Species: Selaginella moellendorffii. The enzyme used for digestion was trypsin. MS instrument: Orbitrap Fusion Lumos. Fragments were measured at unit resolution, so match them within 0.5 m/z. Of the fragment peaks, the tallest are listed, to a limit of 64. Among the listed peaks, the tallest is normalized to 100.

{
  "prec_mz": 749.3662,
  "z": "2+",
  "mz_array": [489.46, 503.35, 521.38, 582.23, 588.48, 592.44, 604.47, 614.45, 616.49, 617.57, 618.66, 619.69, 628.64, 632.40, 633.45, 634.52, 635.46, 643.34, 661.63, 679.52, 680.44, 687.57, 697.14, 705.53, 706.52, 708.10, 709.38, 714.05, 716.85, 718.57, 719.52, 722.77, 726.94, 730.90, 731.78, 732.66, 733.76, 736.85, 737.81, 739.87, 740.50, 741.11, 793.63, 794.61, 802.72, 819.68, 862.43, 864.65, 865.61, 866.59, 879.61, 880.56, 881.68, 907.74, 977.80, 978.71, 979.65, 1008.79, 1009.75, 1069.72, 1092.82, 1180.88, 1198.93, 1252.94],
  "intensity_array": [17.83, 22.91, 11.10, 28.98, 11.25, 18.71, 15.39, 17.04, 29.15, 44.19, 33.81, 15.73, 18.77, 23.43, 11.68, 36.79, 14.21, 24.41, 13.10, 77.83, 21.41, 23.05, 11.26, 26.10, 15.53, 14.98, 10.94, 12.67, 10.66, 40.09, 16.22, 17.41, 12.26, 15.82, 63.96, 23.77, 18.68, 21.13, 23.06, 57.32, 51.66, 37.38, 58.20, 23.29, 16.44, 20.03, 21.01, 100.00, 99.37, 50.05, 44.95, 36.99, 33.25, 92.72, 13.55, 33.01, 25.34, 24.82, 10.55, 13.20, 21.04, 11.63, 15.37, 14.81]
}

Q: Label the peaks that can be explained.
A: y9++ (489.46), b4-H2O (503.35), b4 (521.38), b5-H2O (616.49), y11++ (628.64), b5 (634.52), b5 iso1 (635.46), y6 (679.52), y6 iso1 (680.44), b6-H2O (687.57), b6 (705.53), b6 iso1 (706.52), precursor-H2O++ (740.50), y7 (793.63), y7 iso1 (794.61), b7 (819.68), y8 (864.65), y9 (977.80), y10 (1092.82)

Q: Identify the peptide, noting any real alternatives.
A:
- ELYDIANPNYTGK [0.99]

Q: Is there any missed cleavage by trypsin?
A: There are none.

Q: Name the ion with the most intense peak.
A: m/z 864.65 corresponds to y8, i.e. the last 8 residues (ANPNYTGK), charge 1+.

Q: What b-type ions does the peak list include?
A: b4, b5, b6 and b7.